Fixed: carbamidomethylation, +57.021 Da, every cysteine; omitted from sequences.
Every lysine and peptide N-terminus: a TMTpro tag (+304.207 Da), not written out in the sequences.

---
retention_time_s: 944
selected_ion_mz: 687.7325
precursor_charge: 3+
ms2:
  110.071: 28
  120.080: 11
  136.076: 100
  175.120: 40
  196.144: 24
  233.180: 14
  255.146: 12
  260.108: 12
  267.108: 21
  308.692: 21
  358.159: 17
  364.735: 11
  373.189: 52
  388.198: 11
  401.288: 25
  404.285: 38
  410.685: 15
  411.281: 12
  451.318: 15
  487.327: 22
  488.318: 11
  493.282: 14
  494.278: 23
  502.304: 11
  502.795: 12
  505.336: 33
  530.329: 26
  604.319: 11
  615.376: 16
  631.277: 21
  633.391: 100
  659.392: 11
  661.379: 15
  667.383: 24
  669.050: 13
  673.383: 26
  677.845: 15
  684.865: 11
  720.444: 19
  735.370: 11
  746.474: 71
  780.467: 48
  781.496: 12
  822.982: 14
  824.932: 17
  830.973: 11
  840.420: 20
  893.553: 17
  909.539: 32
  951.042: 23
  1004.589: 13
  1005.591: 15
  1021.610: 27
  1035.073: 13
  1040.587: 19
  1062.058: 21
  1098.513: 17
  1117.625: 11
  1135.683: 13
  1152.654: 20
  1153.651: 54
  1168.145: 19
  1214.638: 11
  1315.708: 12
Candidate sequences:
1. VTQLYMQLLHEIIR [secure, 99%]
PTMs: only the fixed ones
Chemical formula: C88[13C]7H158N22[15N]2O24S
Error: -1.0 ppm
Matched intensity: 57%
Backbone bonds with an ion: 12 of 13
Stretches of unproven order: none
Peak labels: 175.120 = y1, 401.288 = y3, 530.329 = y4, 667.383 = y5, 780.467 = y6, 893.553 = y7, 1021.610 = y8, 1152.654 = y9, 1315.708 = y10, 404.285 = b1, 505.336 = b2, 633.391 = b3, 746.474 = b4, 909.539 = b5, 1040.587 = b6, 1004.589 = y8-NH3, 502.304 = y8-H2O²⁺, 502.795 = y8-NH3²⁺, 487.327 = b2-H2O, 615.376 = b3-H2O, 260.108 = internal MQ, 267.108 = internal HE, 373.189 = internal MQL, 110.071 = H immonium, 136.076 = Y immonium, 1005.591 = y8-NH3 iso1

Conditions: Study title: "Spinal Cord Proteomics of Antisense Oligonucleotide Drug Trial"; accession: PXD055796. The biological material was derived from Homo sapiens. Experimental condition: run type: fraction series; material: spinal cord tissue; extract: high-pH reversed-phase peptide fraction; fraction: 49. Protease used: trypsin. These are HCD spectra acquired on Orbitrap Astral.